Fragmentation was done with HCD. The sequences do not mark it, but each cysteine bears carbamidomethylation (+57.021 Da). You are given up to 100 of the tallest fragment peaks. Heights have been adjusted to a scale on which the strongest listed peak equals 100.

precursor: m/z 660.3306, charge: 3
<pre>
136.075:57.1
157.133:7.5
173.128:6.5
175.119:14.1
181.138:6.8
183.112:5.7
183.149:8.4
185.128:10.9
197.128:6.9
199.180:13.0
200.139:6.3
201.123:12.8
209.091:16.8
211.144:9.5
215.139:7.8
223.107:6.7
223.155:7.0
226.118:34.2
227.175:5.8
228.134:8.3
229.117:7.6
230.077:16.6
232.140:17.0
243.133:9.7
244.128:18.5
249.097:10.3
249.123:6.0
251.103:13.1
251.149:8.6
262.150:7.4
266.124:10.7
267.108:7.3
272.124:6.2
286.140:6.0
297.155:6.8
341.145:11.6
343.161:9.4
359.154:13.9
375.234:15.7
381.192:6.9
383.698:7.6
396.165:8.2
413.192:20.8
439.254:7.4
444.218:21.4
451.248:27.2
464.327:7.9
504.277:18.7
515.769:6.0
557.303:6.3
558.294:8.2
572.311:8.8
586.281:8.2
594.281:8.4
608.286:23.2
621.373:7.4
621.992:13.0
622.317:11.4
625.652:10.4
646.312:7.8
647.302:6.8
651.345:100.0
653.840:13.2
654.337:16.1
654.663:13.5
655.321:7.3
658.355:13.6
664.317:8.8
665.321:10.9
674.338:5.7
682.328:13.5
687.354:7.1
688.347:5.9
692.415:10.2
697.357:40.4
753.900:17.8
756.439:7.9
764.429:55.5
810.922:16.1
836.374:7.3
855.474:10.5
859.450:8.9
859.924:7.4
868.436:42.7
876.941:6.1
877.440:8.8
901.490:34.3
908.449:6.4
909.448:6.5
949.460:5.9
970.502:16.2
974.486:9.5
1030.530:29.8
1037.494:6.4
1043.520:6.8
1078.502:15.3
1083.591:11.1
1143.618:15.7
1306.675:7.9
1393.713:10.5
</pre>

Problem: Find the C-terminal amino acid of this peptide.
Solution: R, arginine.

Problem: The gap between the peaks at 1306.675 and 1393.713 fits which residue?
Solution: The two peaks differ by 87.038; this matches serine (S), residue mass 87.032.

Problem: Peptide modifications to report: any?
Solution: Negative.

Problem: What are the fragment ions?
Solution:
136.075 Y immonium
173.128 int(LS-CO)
175.119 y1
183.112 int(LS-H2O)
200.139 int(NL-CO)
201.123 int(LS)
215.139 int(IE-CO)
223.107 int(SY-CO)
223.155 int(HI-CO)
226.118 b2-H2O
228.134 int(NL)
230.077 int(DN)
243.133 int(IE)
244.128 b2
249.097 int(EH-H2O)
251.103 int(SY)
251.149 int(HI)
262.150 y2
267.108 int(EH)
341.145 b3-H2O
343.161 int(DNL)
359.154 b3
375.234 y3
451.248 y7++
504.277 y4
515.769 y8++
572.311 y9++
586.281 b5
608.286 b10++
621.992 y15+++
651.345 y5
653.840 y10++
654.337 y10++ isotope
654.663 precursor-NH3+++
688.347 y11-H2O++
697.357 y11++
753.900 y12++
764.429 y6
810.922 y13++
836.374 b7
859.924 y14-NH3++
868.436 y14++
901.490 y7
949.460 b8
1030.530 y8
1078.502 b9
1143.618 y9
1306.675 y10
1393.713 y11

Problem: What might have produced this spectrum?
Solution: DKDNLSYIEHIFEISR
Confidence: almost certain, 99%